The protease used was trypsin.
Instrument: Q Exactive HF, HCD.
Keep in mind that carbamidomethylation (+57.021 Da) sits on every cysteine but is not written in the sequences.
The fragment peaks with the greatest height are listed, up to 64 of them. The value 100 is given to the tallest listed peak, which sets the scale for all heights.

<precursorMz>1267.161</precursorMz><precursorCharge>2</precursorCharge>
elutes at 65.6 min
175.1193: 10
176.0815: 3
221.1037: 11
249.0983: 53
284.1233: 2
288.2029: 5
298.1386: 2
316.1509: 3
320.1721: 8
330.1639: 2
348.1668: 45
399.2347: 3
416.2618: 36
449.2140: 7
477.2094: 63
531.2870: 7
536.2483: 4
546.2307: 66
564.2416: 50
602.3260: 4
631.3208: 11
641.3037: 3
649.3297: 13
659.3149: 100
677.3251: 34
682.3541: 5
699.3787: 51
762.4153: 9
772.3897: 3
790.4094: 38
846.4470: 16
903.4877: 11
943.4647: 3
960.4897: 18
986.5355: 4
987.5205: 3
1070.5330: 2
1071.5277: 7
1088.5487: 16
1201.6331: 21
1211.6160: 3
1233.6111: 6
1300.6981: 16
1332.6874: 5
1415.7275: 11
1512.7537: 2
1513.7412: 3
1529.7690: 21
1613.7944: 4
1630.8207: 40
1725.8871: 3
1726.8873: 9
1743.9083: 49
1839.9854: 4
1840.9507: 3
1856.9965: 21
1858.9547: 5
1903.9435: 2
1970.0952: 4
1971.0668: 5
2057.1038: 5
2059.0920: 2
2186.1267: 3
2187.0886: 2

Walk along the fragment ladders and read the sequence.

The precursor's neutral mass is 2532.307 Da, given m/z 1267.161 and charge 2+.

Reading the y ions from the C-terminus, with water plus a proton (19.018) as the start:
y1 175.1193: +156.1015 = R
y2 288.2029: +113.0836 = L/I
y3 416.2618: +128.0589 = Q
y4 531.2870: +115.0252 = D
y5 602.3260: +71.0390 = A
y6 699.3787: +97.0527 = P
y7 846.4470: +147.0683 = F
y8 960.4897: +114.0427 = N
y9 1088.5487: +128.0590 = Q
y10 1201.6331: +113.0844 = L/I
y11 1300.6981: +99.0650 = V
y12 1415.7275: +115.0294 = D
y13 1529.7690: +114.0415 = N
y14 1630.8207: +101.0517 = T
y15 1743.9083: +113.0876 = L/I
y16 1856.9965: +113.0882 = L/I
y18 2057.1038: +200.1073 = a gap (could be L/I + S, or T + V, in either order)
Taking the last y ion from MH+ leaves 476.21 = a stretch of undetermined residues

From a start of one proton (1.007), the b ions read from the N-terminal end:
b2 249.0983: +248.0910 = a gap (could be M(+15.99) + T, in either order)
b3 348.1668: +99.0685 = V
b4 477.2094: +129.0426 = E
b5 564.2416: +87.0322 = S
b6 677.3251: +113.0835 = L/I
b7 790.4094: +113.0843 = L/I
b8 903.4877: +113.0783 = L/I
b? 1233.6111: +330.1234 = a stretch of undetermined residues
b? 1332.6874: +99.0763 = V

What the steps support is (248.0910 Da)VESLLLTNDVLQNFPADQLR; they leave the rest open. L is written for L/I.

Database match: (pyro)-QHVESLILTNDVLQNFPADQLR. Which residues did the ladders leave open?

(pyro)-QH accounts for the 248.0910 gap (calc. 248.091).
The peptide's calculated mass is 2532.297 Da.

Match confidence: 99%
Marked peaks: [(175.1193, "y1"), (221.1037, "a2"), (249.0983, "b2"), (284.1233, "internal PAD"), (288.2029, "y2"), (298.1386, "internal VES-18"), (316.1509, "internal VES"), (320.1721, "a3"), (330.1639, "internal ESL"), (348.1668, "b3"), (399.2347, "y3-17"), (416.2618, "y3"), (449.2140, "a4"), (477.2094, "b4"), (531.2870, "y4"), (536.2483, "a5"), (546.2307, "b5-18"), (564.2416, "b5"), (602.3260, "y5"), (649.3297, "a6"), (659.3149, "b6-18"), (677.3251, "b6"), (682.3541, "y6-17"), (699.3787, "y6"), (762.4153, "a7"), (790.4094, "b7"), (846.4470, "y7"), (903.4877, "b8"), (943.4647, "y8-17"), (960.4897, "y8"), (986.5355, "b9-18"), (987.5205, "b9-17"), (1070.5330, "y9-18"), (1071.5277, "y9-17"), (1088.5487, "y9"), (1201.6331, "y10"), (1233.6111, "b11"), (1300.6981, "y11"), (1332.6874, "b12"), (1415.7275, "y12"), (1512.7537, "y13-17"), (1529.7690, "y13"), (1613.7944, "y14-17"), (1630.8207, "y14"), (1725.8871, "y15-18"), (1726.8873, "y15-17"), (1743.9083, "y15"), (1856.9965, "y16"), (2057.1038, "y18")]